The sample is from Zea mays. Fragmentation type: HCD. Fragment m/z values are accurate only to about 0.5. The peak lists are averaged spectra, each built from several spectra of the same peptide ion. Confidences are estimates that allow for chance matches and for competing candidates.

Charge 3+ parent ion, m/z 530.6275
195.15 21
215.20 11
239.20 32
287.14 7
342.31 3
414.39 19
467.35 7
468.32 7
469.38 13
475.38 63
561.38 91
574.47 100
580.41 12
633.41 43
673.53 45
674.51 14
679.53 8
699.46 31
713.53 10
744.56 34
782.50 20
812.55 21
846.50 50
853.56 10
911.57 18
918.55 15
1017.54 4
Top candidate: RGISM[Oxidation]AVDAVVTNLK
Reliability: probable
Next best: n/a
Mods: oxidation on M5
Molecular formula: C67H120N20O22S
Monoisotopic mass: 1588.8607 Da
Residues whose order the peaks leave open: R1-S4, A6-D8, T12-K15
Fragment matches:
195.15 21 ?
215.20 11 ?
239.20 32 ?
287.14 7 ?
342.31 3 ?
414.39 19 b4
467.35 7 ?
468.32 7 ?
469.38 13 ?
475.38 63 y4
561.38 91 b5
574.47 100 y5
580.41 12 ?
633.41 43 ?
673.53 45 y6
674.51 14 y6 13C
679.53 8 ?
699.46 31 ?
713.53 10 b14-H2O^2+ or b7-H2O
744.56 34 y7
782.50 20 ?
812.55 21 ?
846.50 50 b8
853.56 10 ?
911.57 18 ?
918.55 15 ?
1017.54 4 ?